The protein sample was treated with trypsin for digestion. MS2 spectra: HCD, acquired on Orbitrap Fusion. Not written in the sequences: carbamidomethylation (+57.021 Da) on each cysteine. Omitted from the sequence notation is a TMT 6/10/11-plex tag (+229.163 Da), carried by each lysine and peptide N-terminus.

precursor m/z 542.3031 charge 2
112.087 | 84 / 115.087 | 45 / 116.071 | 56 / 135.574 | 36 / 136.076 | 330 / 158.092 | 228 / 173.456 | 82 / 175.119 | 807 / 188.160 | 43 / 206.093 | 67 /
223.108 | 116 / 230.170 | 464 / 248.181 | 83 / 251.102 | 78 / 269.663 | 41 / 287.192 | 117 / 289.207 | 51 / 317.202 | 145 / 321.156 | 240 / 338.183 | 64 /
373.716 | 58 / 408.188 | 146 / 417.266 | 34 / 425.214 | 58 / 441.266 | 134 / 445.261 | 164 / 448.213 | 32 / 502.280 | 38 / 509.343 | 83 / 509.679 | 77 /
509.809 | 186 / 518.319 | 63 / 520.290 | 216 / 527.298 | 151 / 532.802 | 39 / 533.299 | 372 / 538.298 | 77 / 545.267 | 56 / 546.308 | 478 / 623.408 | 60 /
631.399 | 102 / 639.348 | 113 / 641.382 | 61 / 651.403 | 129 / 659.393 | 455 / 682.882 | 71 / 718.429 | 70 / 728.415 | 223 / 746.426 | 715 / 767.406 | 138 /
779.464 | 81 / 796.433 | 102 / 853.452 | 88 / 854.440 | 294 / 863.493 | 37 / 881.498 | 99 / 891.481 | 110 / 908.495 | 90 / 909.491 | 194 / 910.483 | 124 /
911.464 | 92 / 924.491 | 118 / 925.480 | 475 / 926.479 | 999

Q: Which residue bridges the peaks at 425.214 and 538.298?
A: Peak-to-peak difference 113.084; matches leucine or isoleucine (L/I), residue mass 113.084.

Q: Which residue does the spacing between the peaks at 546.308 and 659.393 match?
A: Gap of 113.085 observed, consistent with residue mass 113.084 for leucine or isoleucine (L/I).

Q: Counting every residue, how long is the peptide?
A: 7 amino acid residues.

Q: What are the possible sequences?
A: SQTLSYR (99%)

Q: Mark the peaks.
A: 175.119 is y1, 338.183 is y2, 425.214 is y3, 538.298 is y4, 639.348 is y5, 767.406 is y6, 317.202 is b1, 445.261 is b2, 546.308 is b3, 659.393 is b4, 746.426 is b5, 909.491 is b6, 158.092 is y1-NH3, 321.156 is y2-NH3, 408.188 is y3-NH3, 520.290 is y4-H2O, 641.382 is b4-H2O, 728.415 is b5-H2O, 891.481 is b6-H2O, 289.207 is a1, 417.266 is a2, 518.319 is a3, 631.399 is a4, 718.429 is a5, 881.498 is a6, 533.299 is p-H2O^2+, 223.108 is internal SY-CO, 251.102 is internal SY, 112.087 is imm(R-NH3), 136.076 is imm(Y), 230.170 is tag ion

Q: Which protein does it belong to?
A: EF-hand domain-containing protein 1 (EFHC1, Q5JVL4), residues 28 to 34.

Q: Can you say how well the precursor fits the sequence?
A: The calculated m/z is 542.3034, so the error is -0.6 ppm.

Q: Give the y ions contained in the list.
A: y1, y2, y3, y4, y5 and y6.